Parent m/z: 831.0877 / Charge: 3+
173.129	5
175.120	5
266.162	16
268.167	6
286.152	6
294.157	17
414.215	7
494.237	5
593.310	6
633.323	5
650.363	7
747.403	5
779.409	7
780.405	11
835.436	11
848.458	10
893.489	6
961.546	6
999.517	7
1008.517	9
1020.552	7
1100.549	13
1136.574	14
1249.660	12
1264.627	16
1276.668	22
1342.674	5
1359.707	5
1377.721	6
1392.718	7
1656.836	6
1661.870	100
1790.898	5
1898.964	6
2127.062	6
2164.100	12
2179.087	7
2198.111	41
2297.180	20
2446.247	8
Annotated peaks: y1 +R (175.12), y5 (650.36), y6 +E (779.41), y8 +QL (1020.55), y10 +DE (1264.63), y11 +K (1392.72), y13 +YT (1656.84), y15 +LE (1898.96), y16²⁺ +V (999.52), y17 +E (2127.06), y18 +A (2198.11), y19 +V (2297.18), b2 +(cam)-HV (294.16), b4 +AE (494.24), b5 +V (593.31), b7 +LE (835.44), b11 (1342.67), y2-NH3 (286.15), a2 (266.16)
Proposed sequence: (cam)-HVAEVLEYTKDEQLESLFQR
Chance of being right: 60%
Also possible: H(cam)VAEVLEYTKDEQLESLFQR (30%)
Organism: Homo sapiens
Precursor neutral mass: 2490.241 Da

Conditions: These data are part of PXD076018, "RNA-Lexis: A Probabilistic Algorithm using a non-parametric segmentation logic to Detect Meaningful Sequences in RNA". Taxonomy: Homo sapiens. Peptides were generated by digestion with trypsin. Instrument: Orbitrap Exploris 480. Fragment peaks have been charge-reduced to 1+ wherever their charge could be determined.